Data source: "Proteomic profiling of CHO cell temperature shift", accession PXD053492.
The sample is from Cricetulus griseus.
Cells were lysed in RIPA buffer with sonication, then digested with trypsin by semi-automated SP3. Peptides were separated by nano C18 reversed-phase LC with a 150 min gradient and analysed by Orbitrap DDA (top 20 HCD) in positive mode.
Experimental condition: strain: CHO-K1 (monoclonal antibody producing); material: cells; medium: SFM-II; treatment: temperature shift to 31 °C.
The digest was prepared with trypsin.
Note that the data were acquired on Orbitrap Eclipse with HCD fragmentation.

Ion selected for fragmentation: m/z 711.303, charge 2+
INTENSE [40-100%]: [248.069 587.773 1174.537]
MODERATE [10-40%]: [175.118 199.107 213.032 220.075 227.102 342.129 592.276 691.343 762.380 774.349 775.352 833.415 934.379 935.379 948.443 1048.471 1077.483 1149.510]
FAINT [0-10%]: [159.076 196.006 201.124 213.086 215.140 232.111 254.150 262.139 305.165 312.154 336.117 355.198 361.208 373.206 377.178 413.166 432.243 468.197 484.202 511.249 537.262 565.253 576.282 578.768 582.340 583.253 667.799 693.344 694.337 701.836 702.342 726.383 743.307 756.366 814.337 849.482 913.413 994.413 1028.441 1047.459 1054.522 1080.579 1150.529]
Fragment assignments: 262.14 y2 +DK, 361.21 y3 +V, 432.24 y4 +A, 592.28 y5 +C[Carbamidomethyl], 691.34 y6 +V, 762.38 y7 +A, 833.42 y8 +A, 948.44 y9 +D, 1077.48 y10 +E, 1174.54 y11 +P, 587.77 y11^2+, 248.07 b2 +SC[Carbamidomethyl], 578.77 y11-H2O^2+, 220.08 a2, 199.11 PE-CO internal, 227.10 PE internal, 342.13 PED internal, 413.17 PEDA internal, 484.20 PEDAA internal
Candidate: SC[Carbamidomethyl]PEDAAVC[Carbamidomethyl]AVDK
P(correct): 99%
Mods: carbamidomethylation on C2 and carbamidomethylation on C9
Chemical formula: C56H92N16O23S2
Calculated monoisotopic mass: 1420.5963 Da
Backbone bonds with an ion: 10 of 12
Precursor neutral mass: 1420.591 Da
Residues whose order the peaks leave open: S1-C2, D12-K13
Probably co-isolated: GTLTLC[Carbamidomethyl]PYHSDR (2+, m/z 710.34): 159.08 b2, 175.12 y1, 373.21 b4, 377.18 y3, 774.35 y6, 934.38 y7, 1047.46 y8